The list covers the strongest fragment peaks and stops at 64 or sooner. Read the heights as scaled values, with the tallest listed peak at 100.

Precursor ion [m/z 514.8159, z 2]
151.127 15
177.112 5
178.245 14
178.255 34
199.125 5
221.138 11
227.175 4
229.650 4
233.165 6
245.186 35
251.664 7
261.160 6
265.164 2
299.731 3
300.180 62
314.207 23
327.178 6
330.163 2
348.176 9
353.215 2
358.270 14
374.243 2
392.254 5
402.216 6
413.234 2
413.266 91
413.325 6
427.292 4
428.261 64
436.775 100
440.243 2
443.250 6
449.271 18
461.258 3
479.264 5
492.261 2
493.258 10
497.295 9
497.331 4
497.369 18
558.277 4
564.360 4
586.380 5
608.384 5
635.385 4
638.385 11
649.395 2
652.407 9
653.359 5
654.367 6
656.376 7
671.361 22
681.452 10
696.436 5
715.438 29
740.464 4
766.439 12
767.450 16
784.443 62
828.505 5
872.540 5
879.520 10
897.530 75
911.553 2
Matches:
1) SLIEDLILL (0.95)
Calculated mass: 1027.6165 Da
Mass error: +0.7 ppm
Matched intensity: 29%
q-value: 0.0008
Protein: Histone-lysine N-methyltransferase SMYD3 (SMYD3, Q9H7B4)
Location: 409-417
Protein's organism: Homo sapiens
Precursor neutral mass: 1027.617 Da
Residues whose order the peaks leave open: S1-L2
Identified fragments: 245.186 is y2 +LL | 358.270 is y3 +I | 586.380 is y5 +DL | 828.505 is y7 +IE | 314.207 is b3 +SLI | 443.250 is b4 +E | 558.277 is b5 +D | 671.361 is b6 +L | 784.443 is b7 +I | 897.530 is b8 +L | 227.175 is y2-H2O | 766.439 is b7-H2O | 879.520 is b8-H2O

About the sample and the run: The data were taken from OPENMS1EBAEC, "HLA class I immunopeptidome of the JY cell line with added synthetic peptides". Sample from Homo sapiens. Sample conditions: strain: JY cell line. Protease: none. MS/MS fragmentation: CID.